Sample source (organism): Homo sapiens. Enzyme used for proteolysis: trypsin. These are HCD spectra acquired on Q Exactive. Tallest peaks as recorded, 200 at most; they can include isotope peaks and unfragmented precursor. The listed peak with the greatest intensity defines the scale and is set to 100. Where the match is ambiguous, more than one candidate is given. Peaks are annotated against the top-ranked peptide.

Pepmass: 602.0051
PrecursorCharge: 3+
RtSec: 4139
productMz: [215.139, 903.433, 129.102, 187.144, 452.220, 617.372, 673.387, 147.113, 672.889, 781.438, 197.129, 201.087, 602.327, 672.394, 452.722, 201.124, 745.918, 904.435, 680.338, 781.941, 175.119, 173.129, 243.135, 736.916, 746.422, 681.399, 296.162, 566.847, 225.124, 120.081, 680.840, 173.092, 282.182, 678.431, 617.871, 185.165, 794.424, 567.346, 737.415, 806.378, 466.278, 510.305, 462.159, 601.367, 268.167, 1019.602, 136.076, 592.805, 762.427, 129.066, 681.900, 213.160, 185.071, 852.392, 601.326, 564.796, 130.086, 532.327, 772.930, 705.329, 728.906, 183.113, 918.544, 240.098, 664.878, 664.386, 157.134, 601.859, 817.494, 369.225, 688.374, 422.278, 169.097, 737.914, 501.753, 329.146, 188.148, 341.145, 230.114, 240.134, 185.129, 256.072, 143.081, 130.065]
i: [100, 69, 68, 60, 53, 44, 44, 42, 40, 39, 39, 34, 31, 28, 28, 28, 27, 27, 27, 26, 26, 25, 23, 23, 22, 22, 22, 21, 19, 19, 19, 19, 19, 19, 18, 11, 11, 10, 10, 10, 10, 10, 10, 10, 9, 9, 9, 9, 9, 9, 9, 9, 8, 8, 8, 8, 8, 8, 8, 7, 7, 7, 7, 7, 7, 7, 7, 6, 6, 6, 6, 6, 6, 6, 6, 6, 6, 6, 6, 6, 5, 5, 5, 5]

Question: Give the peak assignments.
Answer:
120.081  immonium F
129.102  y1-H2O
130.086  y1-NH3
147.113  y1
157.134  int LA-CO
173.092  int AE-CO
185.129  int LA
201.087  int AE
215.139  a2
225.124  b2-H2O
230.114  int QT
243.135  b2
296.162  b3-H2O
329.146  int AEQ
422.278  y3
510.305  y8++
532.327  y4-H2O
566.847  y9++
567.346  y9++ iso1
617.372  y10++
617.871  y10++ iso1
672.394  y11-H2O++
672.889  y11-NH3++
673.387  y11-NH3++ iso1
678.431  y5
681.399  y11++
681.900  y11++ iso1
736.916  y12-H2O++
737.415  y12-H2O++ iso1
737.914  y12-H2O++ iso2
745.918  y12++
746.422  y12++ iso1
772.930  y13-NH3++
781.438  y13++
781.941  y13++ iso1
1019.602  y8

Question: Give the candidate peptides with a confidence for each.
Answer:
1) ELAEQTLNNIKQFKK (99%)

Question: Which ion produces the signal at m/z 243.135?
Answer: Ion: b2. m/z: 243.135. Corresponds to the first 2 residues (EL), charge 1+.

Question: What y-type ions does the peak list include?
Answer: y1, y3, y5, y8, y9, y10, y11, y12 and y13.

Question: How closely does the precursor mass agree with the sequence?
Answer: Theoretical m/z 602.0036; mass error +2.4 ppm.

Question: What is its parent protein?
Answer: ATP-dependent RNA helicase DDX1 (DDX1, Q92499), residues 297 to 311.